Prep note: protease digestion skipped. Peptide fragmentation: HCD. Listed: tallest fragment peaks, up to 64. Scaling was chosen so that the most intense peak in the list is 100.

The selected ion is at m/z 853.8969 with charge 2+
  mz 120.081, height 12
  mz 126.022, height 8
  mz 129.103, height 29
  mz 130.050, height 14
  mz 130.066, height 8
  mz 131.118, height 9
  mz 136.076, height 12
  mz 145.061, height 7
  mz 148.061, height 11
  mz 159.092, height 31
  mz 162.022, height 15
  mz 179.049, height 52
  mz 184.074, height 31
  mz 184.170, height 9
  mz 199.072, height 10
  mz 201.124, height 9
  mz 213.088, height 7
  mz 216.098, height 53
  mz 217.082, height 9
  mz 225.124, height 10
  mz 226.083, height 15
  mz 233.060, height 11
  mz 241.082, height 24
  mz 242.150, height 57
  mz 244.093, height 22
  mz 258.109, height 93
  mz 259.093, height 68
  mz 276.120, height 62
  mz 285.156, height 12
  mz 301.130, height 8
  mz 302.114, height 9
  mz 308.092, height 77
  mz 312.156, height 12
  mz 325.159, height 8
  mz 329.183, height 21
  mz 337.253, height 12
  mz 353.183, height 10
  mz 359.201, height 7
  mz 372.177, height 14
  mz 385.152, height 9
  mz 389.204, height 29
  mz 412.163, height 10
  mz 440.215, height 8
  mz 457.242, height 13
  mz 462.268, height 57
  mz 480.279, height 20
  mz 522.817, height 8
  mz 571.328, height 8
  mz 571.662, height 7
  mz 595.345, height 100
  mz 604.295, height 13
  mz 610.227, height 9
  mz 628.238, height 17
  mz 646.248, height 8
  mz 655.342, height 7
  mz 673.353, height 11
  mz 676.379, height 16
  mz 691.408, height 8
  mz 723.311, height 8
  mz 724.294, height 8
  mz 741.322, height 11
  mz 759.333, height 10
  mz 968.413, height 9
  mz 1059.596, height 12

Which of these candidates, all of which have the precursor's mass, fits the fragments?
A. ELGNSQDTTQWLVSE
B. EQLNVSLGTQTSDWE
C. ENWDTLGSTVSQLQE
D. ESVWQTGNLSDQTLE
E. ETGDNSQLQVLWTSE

Option: C; peptide: ENWDTLGSTVSQLQE. A count of matched b and y ions gives 1 for A, 2 for B, 7 for C, 2 for D and 1 for E.

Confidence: 99%
Fragment ions: 148.06 [y1]; 276.12 [y2]; 389.20 [y3]; 604.30 [y5]; 244.09 [b2]; 646.25 [b5]; 759.33 [b6]; 130.05 [y1-H2O]; 258.11 [y2-H2O]; 259.09 [y2-NH3]; 372.18 [y3-NH3]; 226.08 [b2-H2O]; 412.16 [b3-H2O]; 628.24 [b5-H2O]; 741.32 [b6-H2O]; 216.10 [a2]; 329.18 [SQL internal]; 457.24 [SQLQ internal]; 159.09 [W immonium]